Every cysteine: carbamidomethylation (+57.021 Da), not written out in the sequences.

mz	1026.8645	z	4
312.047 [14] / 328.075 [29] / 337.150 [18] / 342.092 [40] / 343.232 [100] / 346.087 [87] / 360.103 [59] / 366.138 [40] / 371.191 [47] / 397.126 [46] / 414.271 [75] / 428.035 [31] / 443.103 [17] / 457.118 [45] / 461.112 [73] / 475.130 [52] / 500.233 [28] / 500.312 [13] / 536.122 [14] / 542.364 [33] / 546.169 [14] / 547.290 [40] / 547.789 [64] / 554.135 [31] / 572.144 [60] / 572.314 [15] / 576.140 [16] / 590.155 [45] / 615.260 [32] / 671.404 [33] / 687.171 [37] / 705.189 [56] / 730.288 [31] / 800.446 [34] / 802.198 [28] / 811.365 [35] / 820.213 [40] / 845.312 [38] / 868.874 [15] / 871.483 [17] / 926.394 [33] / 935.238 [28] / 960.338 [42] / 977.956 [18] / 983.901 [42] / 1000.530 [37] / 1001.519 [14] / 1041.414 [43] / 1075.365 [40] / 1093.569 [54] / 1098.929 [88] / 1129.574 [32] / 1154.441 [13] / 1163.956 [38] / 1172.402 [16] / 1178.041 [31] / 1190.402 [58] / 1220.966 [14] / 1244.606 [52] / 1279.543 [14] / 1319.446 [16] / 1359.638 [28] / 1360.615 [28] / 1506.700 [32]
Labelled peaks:
y3	343.232
y4	414.271
y5	542.364
y6	671.404
y7	800.446
y8	871.483
y9	1000.530
y10	1129.574
y11	1244.606
y12	1359.638
y13	1506.700
y14²⁺	811.365
y15²⁺	868.874
y16²⁺	926.394
y17²⁺	983.901
y18²⁺	1041.414
y19²⁺	1098.929
y21²⁺	1220.966
b4	371.191
b5	500.233
b6	615.260
b7	730.288
b8	845.312
b9	960.338
b10	1075.365
b11	1190.402
b12	1319.446
y20-H2O²⁺	1154.441
internal DED-H2O	342.092
internal DDD	346.087
internal DED	360.103
internal DDDD	461.112
internal DEDD	475.130
What it could be:
  LAADEDDDDDDEDDDDEDDDDDDFDDEEAEEKAPVK (confident)
Intensity explained: 59%
Cleavages seen: 27 of 35
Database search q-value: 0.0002
Measured neutral mass: 4103.429 Da
Residues whose order the peaks leave open: L1-D4, D16-E17, P34-K36

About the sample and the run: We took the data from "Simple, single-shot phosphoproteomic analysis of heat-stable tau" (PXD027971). The study covers Macaca mulatta and Rattus norvegicus. Experimental condition: material: dorsolateral prefrontal cortex; time: 15.5 years of age; age group: young; extract: heat-stable fraction, TiO2 phosphopeptide enrichment. Protein cleavage by trypsin. Acquired on Q Exactive.